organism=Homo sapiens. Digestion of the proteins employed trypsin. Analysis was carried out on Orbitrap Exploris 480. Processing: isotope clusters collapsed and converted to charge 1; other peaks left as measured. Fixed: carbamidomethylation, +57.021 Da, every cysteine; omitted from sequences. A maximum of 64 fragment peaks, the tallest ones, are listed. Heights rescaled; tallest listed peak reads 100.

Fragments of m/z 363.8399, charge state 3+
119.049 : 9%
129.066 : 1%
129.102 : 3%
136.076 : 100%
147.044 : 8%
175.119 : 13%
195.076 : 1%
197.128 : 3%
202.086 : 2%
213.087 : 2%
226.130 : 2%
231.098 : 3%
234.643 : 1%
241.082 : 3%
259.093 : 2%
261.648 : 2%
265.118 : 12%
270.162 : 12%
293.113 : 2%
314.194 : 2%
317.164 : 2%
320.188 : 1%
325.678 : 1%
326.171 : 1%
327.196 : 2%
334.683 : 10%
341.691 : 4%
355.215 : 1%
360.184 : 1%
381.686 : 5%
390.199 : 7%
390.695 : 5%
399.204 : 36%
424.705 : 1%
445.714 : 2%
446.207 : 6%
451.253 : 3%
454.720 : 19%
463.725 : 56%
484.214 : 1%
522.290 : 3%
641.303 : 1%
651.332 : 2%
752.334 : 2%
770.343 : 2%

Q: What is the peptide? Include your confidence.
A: YEEEAHRR, probability 0.99

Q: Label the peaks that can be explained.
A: 175.12 (y1), 234.64 (y3++), 270.16 (y4++), 334.68 (y5++), 399.20 (y6++), 463.73 (y7++), 293.11 (b2), 314.19 (y2-NH3), 451.25 (y3-NH3), 226.13 (y3-NH3++), 522.29 (y4-NH3), 261.65 (y4-NH3++), 651.33 (y5-NH3), 325.68 (y5-H2O++), 326.17 (y5-NH3++), 390.20 (y6-H2O++), 390.70 (y6-NH3++), 454.72 (y7-H2O++), 265.12 (a2), 231.10 (int(EE-CO)), 241.08 (int(EE-H2O)), 259.09 (int(EE)), 136.08 (imm Y)

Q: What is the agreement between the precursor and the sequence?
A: Expected m/z 363.8406; deviation -1.9 ppm.

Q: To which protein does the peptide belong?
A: Keratin, type II cytoskeletal 78 (KRT78, Q8N1N4), residues 201 to 208.

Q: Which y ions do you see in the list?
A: y1, y3, y4, y5, y6 and y7.